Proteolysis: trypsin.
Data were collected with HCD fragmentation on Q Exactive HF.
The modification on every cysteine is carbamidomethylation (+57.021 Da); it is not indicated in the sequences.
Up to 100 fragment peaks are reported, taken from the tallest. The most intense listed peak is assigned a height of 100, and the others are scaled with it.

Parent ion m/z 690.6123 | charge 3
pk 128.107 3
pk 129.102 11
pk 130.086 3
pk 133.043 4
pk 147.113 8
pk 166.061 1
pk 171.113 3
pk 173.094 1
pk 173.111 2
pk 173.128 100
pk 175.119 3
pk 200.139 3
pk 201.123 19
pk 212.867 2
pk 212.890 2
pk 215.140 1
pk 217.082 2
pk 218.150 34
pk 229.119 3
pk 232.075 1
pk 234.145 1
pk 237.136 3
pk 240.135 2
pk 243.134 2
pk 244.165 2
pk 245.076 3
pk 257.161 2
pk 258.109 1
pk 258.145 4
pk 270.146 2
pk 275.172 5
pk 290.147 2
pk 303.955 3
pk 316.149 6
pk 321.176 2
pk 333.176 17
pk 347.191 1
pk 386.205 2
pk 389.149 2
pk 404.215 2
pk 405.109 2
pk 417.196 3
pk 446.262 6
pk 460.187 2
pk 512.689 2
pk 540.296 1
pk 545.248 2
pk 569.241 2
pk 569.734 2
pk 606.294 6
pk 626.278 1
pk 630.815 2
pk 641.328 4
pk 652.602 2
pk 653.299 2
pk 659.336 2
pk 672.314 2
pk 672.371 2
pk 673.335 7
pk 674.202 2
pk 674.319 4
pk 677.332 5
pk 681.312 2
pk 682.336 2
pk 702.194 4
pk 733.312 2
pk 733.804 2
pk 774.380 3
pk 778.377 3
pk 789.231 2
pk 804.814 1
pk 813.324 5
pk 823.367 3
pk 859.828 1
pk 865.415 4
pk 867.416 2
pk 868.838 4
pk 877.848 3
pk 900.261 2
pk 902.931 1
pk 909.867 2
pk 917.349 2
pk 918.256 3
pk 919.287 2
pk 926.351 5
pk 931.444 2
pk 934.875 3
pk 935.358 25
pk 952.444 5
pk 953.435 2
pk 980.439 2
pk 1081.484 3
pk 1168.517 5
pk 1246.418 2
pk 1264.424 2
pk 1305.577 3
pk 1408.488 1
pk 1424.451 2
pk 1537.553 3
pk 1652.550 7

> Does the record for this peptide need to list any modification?
Yes, the peptide carries deamidation on N16.

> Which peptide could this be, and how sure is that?
SLDECCHSESSTACLN(deam)AK
Reliability: 0.99

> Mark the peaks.
129.102 = y1-18 | 130.086 = y1-17 | 133.043 = Imm-C(cam) | 147.113 = y1 | 173.094 = internal-TA | 173.128 = a2 | 200.139 = y2-18 | 201.123 = b2 | 217.082 = internal-SE | 218.150 = y2 | 229.119 = internal-LD | 232.075 = internal-AC | 245.076 = internal-DE | 316.149 = b3 | 333.176 = y3 | 389.149 = internal-CLN(deam) | 405.109 = internal-DEC | 446.262 = y4 | 460.187 = internal-ACLN(deam) | 606.294 = y5 | 653.299 = y12^2 | 677.332 = y6 | 733.312 = y13^2 | 778.377 = y7 | 804.814 = y14-17^2 | 813.324 = y14^2 | 865.415 = y8 | 868.838 = y15-18^2 | 877.848 = y15^2 | 926.351 = y16-18^2 | 935.358 = y16^2 | 952.444 = y9 | 1081.484 = y10 | 1168.517 = y11 | 1305.577 = y12

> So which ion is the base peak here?
The peak at m/z 173.128 belongs to a2, i.e. the first 2 residues (SL), charge 1+, minus CO.